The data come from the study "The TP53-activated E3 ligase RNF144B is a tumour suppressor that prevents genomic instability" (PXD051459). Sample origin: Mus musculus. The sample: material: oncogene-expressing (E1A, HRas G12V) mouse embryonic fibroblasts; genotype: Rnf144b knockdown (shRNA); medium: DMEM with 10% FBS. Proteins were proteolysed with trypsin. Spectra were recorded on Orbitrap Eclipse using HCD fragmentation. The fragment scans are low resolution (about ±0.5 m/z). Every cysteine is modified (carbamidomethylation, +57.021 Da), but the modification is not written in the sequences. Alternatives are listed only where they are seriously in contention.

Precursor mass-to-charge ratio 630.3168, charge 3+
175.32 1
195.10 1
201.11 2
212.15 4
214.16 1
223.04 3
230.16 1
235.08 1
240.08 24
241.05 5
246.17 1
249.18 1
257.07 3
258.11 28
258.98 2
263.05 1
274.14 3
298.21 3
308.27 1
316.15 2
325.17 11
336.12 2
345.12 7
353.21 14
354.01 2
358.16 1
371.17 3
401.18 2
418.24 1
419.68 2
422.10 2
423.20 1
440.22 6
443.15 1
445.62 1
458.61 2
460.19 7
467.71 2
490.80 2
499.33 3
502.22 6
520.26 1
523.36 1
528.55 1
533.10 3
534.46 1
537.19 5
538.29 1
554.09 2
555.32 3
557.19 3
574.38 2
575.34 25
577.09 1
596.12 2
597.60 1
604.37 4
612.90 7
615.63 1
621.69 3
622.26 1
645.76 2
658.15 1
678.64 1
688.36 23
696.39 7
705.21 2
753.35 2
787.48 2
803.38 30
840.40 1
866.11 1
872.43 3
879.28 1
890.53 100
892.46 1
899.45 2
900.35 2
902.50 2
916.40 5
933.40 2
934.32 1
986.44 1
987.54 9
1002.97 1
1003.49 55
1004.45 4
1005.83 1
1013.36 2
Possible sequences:
1) WSADPLAPGAFCTQIVR (prob. 0.55)
2) other (prob. 0.45)
Peak identities: y(4)++ = 258.11; b(3) = 345.12; b(4) = 460.19; b(5) = 557.19